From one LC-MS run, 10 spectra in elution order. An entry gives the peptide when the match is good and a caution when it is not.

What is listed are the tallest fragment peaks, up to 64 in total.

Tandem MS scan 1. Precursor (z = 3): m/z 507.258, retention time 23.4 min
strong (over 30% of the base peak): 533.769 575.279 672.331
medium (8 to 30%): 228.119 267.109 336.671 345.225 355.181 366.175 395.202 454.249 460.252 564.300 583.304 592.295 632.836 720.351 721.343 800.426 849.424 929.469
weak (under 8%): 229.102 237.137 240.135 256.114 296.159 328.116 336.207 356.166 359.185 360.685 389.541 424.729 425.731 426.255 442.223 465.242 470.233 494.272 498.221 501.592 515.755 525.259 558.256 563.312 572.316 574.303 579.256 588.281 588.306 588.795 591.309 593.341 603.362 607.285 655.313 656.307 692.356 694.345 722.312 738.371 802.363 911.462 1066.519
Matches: unassigned

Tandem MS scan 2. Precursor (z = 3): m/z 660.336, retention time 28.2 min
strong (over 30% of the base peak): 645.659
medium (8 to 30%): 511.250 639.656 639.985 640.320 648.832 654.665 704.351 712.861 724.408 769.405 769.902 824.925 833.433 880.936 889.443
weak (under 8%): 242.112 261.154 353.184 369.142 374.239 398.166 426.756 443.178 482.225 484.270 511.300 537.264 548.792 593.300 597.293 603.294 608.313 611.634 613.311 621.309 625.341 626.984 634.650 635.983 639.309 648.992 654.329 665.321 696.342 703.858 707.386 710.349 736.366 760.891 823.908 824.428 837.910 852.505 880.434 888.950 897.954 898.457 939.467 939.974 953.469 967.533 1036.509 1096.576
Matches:
#1 TT[Dehydrated]EQLQAEEDKVNHLNK, 50%
#2 TTE[Dehydrated]QLQAEEDKVNHLNK, 25%
#3 T[Dehydrated]TEQLQAEEDKVNHLNK, 15%
Peak annotations under the best match: 261.154: y2; 374.239: y3; 511.300: y4; 625.341: y5; 724.408: y6; 852.505: y7; 426.756: y7^2; 967.533: y8; 484.270: y8^2; 1096.576: y9; 548.792: y9^2; 613.311: y10^2; 648.832: y11^2; 712.861: y12^2; 769.405: y13^2; 833.433: y14^2; 897.954: y15^2; 939.467: y16^2; 608.313: y5-17; 707.386: y6-17; 640.320: y11-17^2; 703.858: y12-18^2; 704.351: y12-17^2; 760.891: y13-17^2; 824.428: y14-18^2; 824.925: y14-17^2; 888.950: y15-18^2; 889.443: y15-17^2; 537.264: b5-18; 665.321: b6-18; 736.366: b7-18; 654.329: precursor-18^3; 654.665: precursor-17^3; 769.902: y13^2 iso1; 898.457: y15^2 iso1; 939.974: y16^2 iso1

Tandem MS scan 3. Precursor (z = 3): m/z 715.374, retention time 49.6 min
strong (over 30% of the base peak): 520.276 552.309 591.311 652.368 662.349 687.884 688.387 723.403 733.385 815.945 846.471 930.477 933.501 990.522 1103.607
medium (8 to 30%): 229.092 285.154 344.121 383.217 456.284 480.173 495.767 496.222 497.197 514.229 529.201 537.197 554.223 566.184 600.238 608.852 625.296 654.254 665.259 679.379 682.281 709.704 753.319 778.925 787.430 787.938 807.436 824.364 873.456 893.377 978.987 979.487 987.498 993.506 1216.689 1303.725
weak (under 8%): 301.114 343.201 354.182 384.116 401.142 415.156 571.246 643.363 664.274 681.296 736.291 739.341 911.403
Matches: unassigned

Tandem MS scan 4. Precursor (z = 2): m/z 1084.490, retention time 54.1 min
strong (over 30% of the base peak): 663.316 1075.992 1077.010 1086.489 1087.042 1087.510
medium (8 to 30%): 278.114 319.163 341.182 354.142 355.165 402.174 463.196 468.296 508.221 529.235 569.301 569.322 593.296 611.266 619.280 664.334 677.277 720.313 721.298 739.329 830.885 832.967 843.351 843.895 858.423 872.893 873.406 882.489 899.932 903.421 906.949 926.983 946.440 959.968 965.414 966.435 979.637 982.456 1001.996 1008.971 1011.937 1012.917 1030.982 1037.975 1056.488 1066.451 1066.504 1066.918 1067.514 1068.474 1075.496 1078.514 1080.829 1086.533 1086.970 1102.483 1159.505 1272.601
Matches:
#1 GYGFGQGAGTLGMDTGEHLGN[Deamidated]K, 60%
#2 something else, 40%
Peak annotations: 319.163: y3; 569.301: y5; 1102.483: y10; 1159.505: y11; 1272.601: y12; 843.895: y17^2; 278.114: b3; 1066.504: b12; 720.313: b8-18; 721.298: b8-17; 1075.496: precursor-18^2; 1075.992: precursor-17^2; 1067.514: b12 iso1

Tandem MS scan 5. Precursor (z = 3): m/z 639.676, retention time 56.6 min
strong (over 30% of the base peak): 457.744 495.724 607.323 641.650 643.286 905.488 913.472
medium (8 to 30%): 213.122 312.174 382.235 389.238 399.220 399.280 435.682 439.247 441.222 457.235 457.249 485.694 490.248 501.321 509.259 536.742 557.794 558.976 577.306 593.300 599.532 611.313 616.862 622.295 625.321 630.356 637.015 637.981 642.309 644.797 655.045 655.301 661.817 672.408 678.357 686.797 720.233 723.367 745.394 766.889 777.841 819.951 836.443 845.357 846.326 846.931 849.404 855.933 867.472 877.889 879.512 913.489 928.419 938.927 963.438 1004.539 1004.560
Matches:
#1 VDH[Carbamidomethyl]VVALNVPADEIVNR, 30%
#2 VD[Carbamidomethyl]HVVALNVPADEIVNR, 5%
#3 something else, 65%
Peak annotations under the best match: 501.321: y4; 630.356: y5; 745.394: y6; 913.472: y8; 457.235: y8^2; 607.323: b5; 678.357: b6; 905.488: b8; 1004.560: b9; 490.248: b4-18; 625.321: internal-PADEIV

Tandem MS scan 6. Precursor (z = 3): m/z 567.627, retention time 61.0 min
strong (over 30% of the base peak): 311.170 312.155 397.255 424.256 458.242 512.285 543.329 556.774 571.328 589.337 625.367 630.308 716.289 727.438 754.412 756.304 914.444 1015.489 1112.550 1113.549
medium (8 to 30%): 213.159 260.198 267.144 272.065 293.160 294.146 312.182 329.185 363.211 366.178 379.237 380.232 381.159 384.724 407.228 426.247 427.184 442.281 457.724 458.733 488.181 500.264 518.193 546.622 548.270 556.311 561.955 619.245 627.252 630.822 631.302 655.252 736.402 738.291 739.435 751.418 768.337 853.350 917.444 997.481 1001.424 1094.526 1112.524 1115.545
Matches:
#1 QVTLFPTC[Carbamidomethyl]E[Methyl]VDHLK, 55%
#2 QVTLFPTC[Carbamidomethyl]EVD[Methyl]HLK, 15%
#3 something else, 30%
Peak annotations under the best match: 260.198: y2; 397.255: y3; 512.285: y4; 754.412: y6; 914.444: y7; 457.724: y7^2; 1015.489: y8; 1112.550: y9; 556.774: y9^2; 630.308: y10^2; 329.185: b3; 589.337: b5; 380.232: y3-17; 736.402: y6-18; 997.481: y8-18; 1094.526: y9-18; 548.270: y9-17^2; 311.170: b3-18; 312.155: b3-17; 424.256: b4-18; 571.328: b5-18; 561.955: precursor-17^3; 366.178: internal-DHL; 518.193: internal-C[Carbamidomethyl]E[Methyl]VD; 716.289: internal-PTC[Carbamidomethyl]E[Methyl]VD; 1113.549: y9 iso1

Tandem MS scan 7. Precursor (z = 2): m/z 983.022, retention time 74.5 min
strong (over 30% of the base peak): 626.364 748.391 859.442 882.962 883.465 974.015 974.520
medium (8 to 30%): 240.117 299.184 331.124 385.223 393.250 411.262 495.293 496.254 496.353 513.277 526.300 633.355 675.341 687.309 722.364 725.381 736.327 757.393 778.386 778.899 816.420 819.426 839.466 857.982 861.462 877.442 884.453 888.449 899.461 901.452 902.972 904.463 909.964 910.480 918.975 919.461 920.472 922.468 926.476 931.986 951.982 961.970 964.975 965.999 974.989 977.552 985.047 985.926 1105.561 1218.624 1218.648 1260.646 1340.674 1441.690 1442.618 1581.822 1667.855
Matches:
#1 LSPLISDLSLYDIQHTK and a sodium ion in place of a proton (+21.982 Da), position not fixed by the fragments, 90%
Peak annotations: 385.223: y3; 513.277: y4; 626.364: y5; 904.463: y7; 1441.690: y12; 1667.855: y14; 882.962: y15^2; 926.476: y16^2; 411.262: b4; 748.391: b7; 861.462: b8; 859.442: b15^2; 909.964: b16^2; 496.254: y4-17; 393.250: b4-18; 901.452: b16-17^2; 974.015: precursor-18^2; 974.520: precursor-17^2; 883.465: y15^2 iso1

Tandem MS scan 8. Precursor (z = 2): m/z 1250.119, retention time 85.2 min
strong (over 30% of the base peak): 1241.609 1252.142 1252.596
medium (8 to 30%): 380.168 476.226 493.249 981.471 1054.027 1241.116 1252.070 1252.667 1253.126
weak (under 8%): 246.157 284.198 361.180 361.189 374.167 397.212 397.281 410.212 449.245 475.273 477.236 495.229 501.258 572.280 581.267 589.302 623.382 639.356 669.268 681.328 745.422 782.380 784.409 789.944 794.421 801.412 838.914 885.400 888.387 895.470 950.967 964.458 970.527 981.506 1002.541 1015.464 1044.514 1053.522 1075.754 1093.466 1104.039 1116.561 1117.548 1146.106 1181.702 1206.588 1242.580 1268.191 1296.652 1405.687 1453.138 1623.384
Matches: no peptide assigned

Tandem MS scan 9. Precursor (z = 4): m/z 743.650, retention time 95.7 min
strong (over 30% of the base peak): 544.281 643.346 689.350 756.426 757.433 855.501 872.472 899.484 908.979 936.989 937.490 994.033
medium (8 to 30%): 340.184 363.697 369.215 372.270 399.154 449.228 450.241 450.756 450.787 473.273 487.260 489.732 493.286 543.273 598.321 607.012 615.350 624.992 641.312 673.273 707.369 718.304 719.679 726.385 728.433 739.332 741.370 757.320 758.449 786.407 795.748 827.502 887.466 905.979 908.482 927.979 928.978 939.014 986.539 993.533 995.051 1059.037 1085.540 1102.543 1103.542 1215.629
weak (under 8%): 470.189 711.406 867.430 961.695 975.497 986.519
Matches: unidentified

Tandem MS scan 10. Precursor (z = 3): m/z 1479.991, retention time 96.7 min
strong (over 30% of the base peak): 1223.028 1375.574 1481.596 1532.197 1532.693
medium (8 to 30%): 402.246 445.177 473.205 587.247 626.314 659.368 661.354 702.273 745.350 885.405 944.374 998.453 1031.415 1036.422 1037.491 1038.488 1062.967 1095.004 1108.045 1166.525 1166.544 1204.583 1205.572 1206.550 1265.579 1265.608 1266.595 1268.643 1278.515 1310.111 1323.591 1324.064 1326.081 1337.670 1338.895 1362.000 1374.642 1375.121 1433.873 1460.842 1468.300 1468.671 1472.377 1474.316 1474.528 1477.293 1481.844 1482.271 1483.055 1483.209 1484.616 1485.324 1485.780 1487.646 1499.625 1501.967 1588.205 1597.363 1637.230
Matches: no reliable match

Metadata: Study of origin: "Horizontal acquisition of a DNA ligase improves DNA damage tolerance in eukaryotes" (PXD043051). Sample from Adineta vaga. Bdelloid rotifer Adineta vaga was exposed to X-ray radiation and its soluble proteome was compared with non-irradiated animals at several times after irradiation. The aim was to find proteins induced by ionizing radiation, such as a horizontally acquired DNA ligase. Sample details: material: whole animal soluble protein extract. The peptides come from proteins digested with trypsin. Acquired on timsTOF Pro.